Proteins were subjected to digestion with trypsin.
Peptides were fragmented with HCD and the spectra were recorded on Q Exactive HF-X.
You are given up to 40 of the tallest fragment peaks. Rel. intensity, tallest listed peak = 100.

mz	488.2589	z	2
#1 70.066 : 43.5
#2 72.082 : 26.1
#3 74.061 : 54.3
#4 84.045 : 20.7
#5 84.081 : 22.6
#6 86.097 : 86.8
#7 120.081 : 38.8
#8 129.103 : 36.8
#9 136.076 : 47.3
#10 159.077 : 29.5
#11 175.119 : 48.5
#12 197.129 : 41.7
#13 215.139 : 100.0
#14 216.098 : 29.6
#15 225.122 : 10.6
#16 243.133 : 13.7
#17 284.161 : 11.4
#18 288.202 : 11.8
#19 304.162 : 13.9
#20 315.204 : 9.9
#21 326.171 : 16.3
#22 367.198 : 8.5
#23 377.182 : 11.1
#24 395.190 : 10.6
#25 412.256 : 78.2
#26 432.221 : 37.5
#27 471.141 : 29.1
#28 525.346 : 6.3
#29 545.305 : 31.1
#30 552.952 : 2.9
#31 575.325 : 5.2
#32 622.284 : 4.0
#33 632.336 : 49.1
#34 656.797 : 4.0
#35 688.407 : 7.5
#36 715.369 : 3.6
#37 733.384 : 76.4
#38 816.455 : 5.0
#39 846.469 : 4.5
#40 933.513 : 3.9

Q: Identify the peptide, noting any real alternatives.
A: EITSLQER - 99%

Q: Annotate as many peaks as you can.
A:
- 175.119: y1
- 304.162: y2
- 432.221: y3
- 545.305: y4
- 632.336: y5
- 733.384: y6
- 367.198: y6^2
- 846.469: y7
- 243.133: b2
- 715.369: y6-H2O
- 225.122: b2-H2O
- 326.171: b3-H2O
- 215.139: a2
- 74.061: T immonium
- 84.045: E-H2O immonium
- 86.097: L/I immonium

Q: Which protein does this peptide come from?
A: Nucleoprotein TPR (Tpr, F6ZDS4), residues 812 to 819.